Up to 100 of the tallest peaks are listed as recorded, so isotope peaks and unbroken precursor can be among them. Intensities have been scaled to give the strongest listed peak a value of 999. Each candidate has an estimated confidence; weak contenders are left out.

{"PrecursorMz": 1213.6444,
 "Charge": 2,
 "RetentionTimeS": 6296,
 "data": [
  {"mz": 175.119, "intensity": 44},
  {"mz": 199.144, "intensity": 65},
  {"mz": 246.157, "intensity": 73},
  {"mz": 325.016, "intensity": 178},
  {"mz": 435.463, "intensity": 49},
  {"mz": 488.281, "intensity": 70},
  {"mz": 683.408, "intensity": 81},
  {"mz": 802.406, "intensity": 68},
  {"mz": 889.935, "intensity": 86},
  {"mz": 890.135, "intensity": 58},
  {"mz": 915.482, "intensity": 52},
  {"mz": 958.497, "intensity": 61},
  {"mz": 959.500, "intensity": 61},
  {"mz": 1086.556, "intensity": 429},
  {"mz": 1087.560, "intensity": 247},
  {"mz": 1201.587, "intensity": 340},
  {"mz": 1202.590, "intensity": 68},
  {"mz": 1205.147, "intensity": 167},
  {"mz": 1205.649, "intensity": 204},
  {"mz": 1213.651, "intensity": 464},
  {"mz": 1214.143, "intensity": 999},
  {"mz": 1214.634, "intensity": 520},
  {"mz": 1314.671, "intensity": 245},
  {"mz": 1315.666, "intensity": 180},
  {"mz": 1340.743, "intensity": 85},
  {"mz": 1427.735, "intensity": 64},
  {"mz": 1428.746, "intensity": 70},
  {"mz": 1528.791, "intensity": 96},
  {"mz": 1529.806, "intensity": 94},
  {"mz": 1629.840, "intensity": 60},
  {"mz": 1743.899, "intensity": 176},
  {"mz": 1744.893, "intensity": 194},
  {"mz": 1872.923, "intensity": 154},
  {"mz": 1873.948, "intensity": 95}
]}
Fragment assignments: y1 175.119, b2 199.144, y2 246.157, y4 488.281, b6 683.408, y7 802.406, y9 958.497, y9 iso1 959.500, y11 1086.556, y11 iso1 1087.560, y12 1201.587, y12 iso1 1202.590, parent-17^2+ 1205.147, parent-17^2+ iso1 1205.649, parent^2+ 1213.651, parent^2+ iso1 1214.143, parent^2+ iso2 1214.634, y13 1314.671, y13 iso1 1315.666, b12 1340.743, y14 1427.735, y14 iso1 1428.746, y15 1528.791, y15 iso1 1529.806, y16 1629.840, y17 1743.899, y17 iso1 1744.893, y18 1872.923
Proposed peptide: VVINKENTTIIDGAGVQADIEAR, very high
Modifications: none
Calculated monoisotopic mass: 2425.2813 Da
Matched intensity: 91%
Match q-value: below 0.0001
Observed mass: 2425.274 Da
Stretches of unproven order: I3-K5, G13-A14, G15-V16, Q17-D19, I20-E21

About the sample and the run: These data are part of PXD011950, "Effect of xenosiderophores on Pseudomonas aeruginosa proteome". Organism: Pseudomonas aeruginosa PAO1. Sample details: strain: PAO1; material: cell lysate; medium: iron-starvation medium. Proteins were subjected to digestion with trypsin. These spectra were measured on Q Exactive.